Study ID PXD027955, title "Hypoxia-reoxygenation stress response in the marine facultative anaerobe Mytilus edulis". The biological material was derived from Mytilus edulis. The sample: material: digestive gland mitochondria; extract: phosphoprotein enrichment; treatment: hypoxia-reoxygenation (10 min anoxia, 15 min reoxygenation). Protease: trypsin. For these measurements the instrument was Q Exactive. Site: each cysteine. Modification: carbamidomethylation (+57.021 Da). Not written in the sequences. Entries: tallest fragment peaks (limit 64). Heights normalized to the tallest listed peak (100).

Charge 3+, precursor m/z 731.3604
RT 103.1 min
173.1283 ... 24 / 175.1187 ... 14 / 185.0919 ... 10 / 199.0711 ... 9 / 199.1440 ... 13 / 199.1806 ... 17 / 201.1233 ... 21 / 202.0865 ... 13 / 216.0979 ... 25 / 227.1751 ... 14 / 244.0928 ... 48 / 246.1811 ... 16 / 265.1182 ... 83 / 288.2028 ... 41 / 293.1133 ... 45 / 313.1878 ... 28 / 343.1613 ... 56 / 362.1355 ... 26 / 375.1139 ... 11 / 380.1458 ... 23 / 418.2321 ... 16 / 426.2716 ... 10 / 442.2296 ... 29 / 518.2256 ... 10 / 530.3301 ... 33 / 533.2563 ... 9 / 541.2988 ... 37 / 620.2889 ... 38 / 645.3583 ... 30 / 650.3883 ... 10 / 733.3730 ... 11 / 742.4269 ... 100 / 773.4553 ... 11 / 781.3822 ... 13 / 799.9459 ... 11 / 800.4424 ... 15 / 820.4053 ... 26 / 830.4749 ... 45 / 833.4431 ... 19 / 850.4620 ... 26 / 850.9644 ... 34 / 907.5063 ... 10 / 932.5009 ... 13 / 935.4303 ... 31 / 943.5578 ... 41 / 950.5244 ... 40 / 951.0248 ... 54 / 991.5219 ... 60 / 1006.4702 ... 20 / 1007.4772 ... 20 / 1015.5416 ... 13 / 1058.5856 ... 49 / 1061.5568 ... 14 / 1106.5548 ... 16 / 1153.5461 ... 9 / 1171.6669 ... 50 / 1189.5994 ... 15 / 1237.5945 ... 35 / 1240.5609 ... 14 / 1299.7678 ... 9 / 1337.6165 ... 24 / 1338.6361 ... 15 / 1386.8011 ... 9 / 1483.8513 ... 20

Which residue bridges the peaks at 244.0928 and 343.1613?
A residue mass of 99.0684, that of valine (V), matches the observed gap of 99.0685.

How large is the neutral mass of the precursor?
2191.059 Da; that is (m/z − 1.00728) times 3.

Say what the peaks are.
b3 = 343.1613; b2 = 244.0928; y6 = 620.2889; b5 = 541.2988; y9 = 935.4303; b4 = 442.2296; int(VVN) = 313.1878; y8 = 820.4053; a2 = 216.0979; y13 = 1337.6165; y10 isotope = 1007.4772; y10 = 1006.4702; y4 = 418.2321; y2 = 246.1811; y12 = 1240.5609; y7 = 733.3730; int(SDGD) = 375.1139; int(PSFAD) = 518.2256; y11 = 1153.5461; y5 = 533.2563

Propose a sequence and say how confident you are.
* NEVVVVNTPSFADSISDGDVK (confidence 99%)

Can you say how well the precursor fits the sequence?
Referenced to the computed m/z of 731.3621, the error is -2.3 ppm.

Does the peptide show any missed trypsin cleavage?
Count: 0.

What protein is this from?
Dihydrolipoyllysine-residue succinyltransferase component of 2-oxoglutarate dehydrogenase complex, mitochondrial (MEDL_41700, A0A8S3TBG8), residues 81 to 101.